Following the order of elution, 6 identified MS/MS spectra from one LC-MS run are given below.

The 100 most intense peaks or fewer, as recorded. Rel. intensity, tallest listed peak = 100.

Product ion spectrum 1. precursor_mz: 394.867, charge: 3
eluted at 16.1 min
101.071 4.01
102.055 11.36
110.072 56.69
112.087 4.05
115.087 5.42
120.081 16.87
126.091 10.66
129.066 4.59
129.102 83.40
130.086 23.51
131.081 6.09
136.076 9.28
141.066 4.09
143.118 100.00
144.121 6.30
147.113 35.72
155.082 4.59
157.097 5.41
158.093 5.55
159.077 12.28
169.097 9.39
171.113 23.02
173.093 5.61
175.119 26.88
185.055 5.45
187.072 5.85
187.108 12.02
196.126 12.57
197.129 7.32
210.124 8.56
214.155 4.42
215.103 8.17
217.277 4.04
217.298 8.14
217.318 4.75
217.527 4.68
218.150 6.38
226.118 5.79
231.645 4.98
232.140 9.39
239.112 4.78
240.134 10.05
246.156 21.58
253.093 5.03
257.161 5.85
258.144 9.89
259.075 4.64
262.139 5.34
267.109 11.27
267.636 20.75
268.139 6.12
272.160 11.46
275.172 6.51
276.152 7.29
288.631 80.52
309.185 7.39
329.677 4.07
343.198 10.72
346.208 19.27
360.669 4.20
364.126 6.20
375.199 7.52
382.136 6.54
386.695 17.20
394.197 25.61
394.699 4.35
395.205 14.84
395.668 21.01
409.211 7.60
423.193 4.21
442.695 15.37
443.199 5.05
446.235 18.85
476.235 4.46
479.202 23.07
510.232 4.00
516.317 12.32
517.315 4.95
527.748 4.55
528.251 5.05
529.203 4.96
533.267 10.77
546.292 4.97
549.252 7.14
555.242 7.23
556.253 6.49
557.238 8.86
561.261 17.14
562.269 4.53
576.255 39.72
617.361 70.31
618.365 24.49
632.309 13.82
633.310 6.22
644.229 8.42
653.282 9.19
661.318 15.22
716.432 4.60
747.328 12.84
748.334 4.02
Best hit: KGIHDADAEAR (0.99)
Peak annotations:
ion	m/z
y(1)+	175.119
y(2)+	246.156
y(3)+	375.199
y(4)+	446.235
y(5)+	561.261
y(6)+	632.309
y(7)+	747.328
y(8)++	442.695
y(10)++	527.748
b(5)++	276.152
y(1)-NH3+	158.093
b(2)-NH3+	169.097
b(4)-NH3++	210.124
b(5)-NH3++	267.636
b(7)-NH3++	360.669
imm. E	102.055
imm. H	110.072
imm. R-NH3	112.087
b(5)-NH3++ iso1	268.139
y(8)++ iso1	443.199
y(10)++ iso1	528.251
y(5)+ iso1	562.269
y(6)+ iso1	633.310
y(7)+ iso1	748.334

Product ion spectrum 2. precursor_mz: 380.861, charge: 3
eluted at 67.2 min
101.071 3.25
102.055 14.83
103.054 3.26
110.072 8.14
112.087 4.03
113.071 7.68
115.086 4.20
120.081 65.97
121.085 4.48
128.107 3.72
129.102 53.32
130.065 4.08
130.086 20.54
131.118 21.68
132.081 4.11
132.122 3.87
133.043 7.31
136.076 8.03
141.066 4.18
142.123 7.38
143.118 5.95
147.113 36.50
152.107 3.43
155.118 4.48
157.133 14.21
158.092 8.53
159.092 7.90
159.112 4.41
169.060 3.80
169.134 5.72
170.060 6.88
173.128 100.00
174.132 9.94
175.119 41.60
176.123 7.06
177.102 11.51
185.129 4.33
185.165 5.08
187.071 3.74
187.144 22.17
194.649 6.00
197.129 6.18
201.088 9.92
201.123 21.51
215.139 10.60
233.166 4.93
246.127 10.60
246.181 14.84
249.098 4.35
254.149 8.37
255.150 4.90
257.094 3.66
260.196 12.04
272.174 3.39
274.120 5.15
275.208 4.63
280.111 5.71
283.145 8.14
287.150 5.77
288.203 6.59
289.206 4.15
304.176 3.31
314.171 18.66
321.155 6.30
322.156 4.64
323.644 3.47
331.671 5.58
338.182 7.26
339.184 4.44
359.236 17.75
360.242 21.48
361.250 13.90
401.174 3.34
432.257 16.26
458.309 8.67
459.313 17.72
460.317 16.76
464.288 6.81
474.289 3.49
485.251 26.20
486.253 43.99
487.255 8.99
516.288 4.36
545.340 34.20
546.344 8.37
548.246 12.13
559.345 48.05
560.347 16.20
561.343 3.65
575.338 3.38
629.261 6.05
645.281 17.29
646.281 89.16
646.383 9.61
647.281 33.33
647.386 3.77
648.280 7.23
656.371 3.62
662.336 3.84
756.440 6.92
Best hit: FREDEGFIK (0.90)
Peak annotations:
ion	m/z
y(1)+	147.113
y(2)+	260.196
y(4)+	464.288
b(2)+	304.176
b(4)+	548.246
y(1)-H2O+	129.102
y(1)-NH3+	130.086
b(2)-NH3+	287.150
imm. E	102.055
imm. R-NH3	112.087
imm. F	120.081
imm. F iso1	121.085

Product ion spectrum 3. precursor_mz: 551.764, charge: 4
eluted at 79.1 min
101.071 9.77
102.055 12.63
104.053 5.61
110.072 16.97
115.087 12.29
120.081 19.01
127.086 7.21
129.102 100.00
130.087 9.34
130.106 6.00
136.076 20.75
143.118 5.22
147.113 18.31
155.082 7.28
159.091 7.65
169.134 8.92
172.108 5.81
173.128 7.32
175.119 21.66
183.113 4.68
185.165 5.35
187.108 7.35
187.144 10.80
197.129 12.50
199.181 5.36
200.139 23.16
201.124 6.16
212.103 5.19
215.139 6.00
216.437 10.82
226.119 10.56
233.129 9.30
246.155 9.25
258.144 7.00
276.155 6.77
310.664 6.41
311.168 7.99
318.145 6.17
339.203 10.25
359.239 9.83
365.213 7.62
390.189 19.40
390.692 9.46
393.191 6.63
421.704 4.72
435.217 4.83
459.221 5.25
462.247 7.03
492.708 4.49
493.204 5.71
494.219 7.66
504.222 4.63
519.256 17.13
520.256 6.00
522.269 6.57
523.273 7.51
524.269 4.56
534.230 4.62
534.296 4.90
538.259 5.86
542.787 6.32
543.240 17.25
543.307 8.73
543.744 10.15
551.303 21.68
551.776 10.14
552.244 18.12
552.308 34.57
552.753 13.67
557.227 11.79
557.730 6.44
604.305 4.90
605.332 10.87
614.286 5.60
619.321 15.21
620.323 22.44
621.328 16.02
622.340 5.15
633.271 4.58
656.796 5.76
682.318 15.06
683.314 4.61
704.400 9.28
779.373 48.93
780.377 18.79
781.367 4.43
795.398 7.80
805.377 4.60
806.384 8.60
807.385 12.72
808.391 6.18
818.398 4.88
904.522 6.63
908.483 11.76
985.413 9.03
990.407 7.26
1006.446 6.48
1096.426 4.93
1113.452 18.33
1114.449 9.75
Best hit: AKPPEEC(cam)KENELPYGWEK (0.90)
Peak annotations:
ion	m/z
y(1)+	147.113
y(2)+	276.155
y(4)+	519.256
y(5)+	682.318
y(6)+	779.373
y(6)++	390.189
b(2)+	200.139
b(11)++	656.796
y(1)-H2O+	129.102
y(1)-NH3+	130.087
y(2)-H2O+	258.144
b(2)-NH3+	183.113
int(PYG)	318.145
int(PYGW)	504.222
int(PYGWE)	633.271
imm. E	102.055
imm. Y	136.076
imm. W	159.091
y(1)-H2O+ iso1	130.106
y(6)++ iso1	390.692
y(4)+ iso1	520.256
y(6)+ iso1	780.377

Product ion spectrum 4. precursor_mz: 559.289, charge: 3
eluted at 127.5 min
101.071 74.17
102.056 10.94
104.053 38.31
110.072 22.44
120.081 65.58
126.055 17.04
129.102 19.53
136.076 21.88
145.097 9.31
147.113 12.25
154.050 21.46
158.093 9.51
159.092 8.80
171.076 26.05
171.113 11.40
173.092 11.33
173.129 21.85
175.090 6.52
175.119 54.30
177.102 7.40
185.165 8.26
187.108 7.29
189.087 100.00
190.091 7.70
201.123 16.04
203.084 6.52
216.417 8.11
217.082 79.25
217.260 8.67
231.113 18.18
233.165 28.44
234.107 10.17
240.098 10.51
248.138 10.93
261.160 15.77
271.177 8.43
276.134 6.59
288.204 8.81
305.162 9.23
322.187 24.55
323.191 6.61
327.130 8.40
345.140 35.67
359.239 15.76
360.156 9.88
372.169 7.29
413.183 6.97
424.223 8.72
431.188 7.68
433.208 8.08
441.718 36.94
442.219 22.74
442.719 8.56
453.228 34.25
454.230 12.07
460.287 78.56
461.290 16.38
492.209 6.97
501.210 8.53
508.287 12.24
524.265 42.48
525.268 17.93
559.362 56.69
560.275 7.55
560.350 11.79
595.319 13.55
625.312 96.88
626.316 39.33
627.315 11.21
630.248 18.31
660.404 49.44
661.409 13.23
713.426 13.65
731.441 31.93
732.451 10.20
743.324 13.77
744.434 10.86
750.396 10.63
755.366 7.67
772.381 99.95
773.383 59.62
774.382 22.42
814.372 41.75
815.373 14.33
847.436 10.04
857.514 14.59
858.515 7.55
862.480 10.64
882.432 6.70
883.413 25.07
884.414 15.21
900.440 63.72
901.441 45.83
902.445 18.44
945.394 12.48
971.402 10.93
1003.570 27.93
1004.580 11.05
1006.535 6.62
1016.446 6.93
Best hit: FSHEEIAMATVTALR (0.99)
Peak annotations:
ion	m/z
y(1)+	175.119
y(2)+	288.204
y(3)+	359.239
y(4)+	460.287
y(6)+	660.404
y(7)+	731.441
y(8)+	862.480
b(3)+	372.169
b(4)+	501.210
b(5)+	630.248
b(7)+	814.372
b(9)+	1016.446
y(1)-NH3+	158.093
y(2)-NH3+	271.177
y(7)-H2O+	713.426
imm. E	102.056
imm. M	104.053
imm. H	110.072
imm. F	120.081
y(4)+ iso1	461.290
y(6)+ iso1	661.409
y(7)+ iso1	732.451
b(7)+ iso1	815.373

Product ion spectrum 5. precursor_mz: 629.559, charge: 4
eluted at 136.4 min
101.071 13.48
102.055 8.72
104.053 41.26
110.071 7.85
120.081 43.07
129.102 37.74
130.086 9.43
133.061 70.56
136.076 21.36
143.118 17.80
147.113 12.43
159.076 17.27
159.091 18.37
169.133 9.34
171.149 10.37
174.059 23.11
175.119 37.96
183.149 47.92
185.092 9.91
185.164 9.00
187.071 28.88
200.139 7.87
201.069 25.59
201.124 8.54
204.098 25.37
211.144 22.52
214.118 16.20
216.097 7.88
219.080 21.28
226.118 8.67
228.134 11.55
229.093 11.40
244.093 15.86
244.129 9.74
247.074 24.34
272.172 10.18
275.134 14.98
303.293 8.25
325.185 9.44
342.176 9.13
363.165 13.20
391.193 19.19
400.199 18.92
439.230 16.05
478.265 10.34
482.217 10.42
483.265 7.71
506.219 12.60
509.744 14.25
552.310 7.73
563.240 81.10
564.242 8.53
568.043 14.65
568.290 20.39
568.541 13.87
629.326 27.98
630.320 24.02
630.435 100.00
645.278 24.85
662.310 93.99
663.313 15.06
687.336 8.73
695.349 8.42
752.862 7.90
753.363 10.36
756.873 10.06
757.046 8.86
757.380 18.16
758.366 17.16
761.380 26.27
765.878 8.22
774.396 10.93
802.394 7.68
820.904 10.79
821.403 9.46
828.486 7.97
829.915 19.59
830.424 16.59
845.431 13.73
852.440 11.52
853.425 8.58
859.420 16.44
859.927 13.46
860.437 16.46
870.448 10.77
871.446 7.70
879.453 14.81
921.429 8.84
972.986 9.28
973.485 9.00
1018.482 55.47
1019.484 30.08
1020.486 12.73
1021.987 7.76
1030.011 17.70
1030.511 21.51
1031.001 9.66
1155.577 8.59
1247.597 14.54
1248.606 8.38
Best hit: MDPLNNINVDKDKPYLYC(cam)FR (0.99)
Peak annotations:
ion	m/z
y(1)+	175.119
y(3)+	482.217
y(4)+	645.278
y(5)+	758.366
y(6)+	921.429
y(7)+	1018.482
y(7)++	509.744
y(10)++	695.349
y(11)++	752.862
y(12)++	802.394
y(13)++	859.420
y(15)++	972.986
y(16)++	1030.011
y(18)+++	757.046
y(18)++++	568.043
b(2)+	247.074
a(2)+	219.080
int(PLN)	325.185
int(LNN)	342.176
int(PLNN)	439.230
int(PLNNI)	552.310
imm. M	104.053
imm. F	120.081
imm. Y	136.076
y(18)++++ iso1	568.290
y(18)++++ iso2	568.541
y(11)++ iso1	753.363
y(18)+++ iso1	757.380
y(13)++ iso1	859.927
y(15)++ iso1	973.485
y(7)+ iso1	1019.484
y(7)+ iso2	1020.486
y(16)++ iso1	1030.511

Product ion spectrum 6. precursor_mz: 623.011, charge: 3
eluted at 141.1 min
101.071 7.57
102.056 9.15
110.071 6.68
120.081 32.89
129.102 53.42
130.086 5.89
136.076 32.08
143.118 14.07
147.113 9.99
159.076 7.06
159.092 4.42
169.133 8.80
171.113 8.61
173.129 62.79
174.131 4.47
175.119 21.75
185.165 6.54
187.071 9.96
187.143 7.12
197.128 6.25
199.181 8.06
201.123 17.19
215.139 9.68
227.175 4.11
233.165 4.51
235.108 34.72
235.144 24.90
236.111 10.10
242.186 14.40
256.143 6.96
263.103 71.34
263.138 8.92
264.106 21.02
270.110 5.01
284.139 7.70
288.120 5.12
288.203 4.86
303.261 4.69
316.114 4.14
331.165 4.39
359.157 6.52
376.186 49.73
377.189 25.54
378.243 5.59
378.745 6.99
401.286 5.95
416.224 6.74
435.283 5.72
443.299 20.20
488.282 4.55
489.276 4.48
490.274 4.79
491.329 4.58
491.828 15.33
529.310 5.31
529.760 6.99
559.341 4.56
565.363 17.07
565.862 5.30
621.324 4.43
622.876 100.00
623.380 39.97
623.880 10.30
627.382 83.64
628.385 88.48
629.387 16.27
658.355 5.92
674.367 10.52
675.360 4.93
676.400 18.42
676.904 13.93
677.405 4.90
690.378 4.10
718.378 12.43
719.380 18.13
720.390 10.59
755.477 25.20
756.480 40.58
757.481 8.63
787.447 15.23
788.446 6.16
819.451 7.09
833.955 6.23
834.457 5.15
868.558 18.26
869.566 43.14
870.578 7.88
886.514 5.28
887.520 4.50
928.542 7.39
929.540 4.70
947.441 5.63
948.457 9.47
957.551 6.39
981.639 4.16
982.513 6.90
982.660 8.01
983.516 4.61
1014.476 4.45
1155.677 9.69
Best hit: SLGEEPVGGLGSLLDPAKK (0.90)
Peak annotations:
ion	m/z
y(1)+	147.113
y(4)+	443.299
y(9)+	928.542
y(12)+	1155.677
y(14)++	676.400
y(17)++	833.955
b(2)+	201.123
y(1)-H2O+	129.102
y(1)-NH3+	130.086
a(2)+	173.129
imm. E	102.056
a(2)+ iso1	174.131
y(14)++ iso1	676.904
y(14)++ iso2	677.405
y(17)++ iso1	834.457
y(9)+ iso1	929.540
Further peaks fit a co-eluting peptide: DFLLKPELLR [z=2] - y(1)+ 175.119, b(2)+ 263.103, y(2)+ 288.203, b(3)+ 376.186, y(3)+ 401.286, y(5)+ 627.382, y(6)+ 755.477, y(7)+ 868.558, y(8)+ 981.639

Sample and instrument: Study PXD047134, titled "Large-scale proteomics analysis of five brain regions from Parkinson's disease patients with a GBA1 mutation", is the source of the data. Derived from Homo sapiens. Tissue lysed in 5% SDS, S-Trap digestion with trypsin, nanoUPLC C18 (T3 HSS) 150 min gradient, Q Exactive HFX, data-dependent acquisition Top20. Sample conditions: material: brain tissue; clinical group: idiopathic Parkinson's disease. The digestion used trypsin. The data were collected using HCD fragmentation.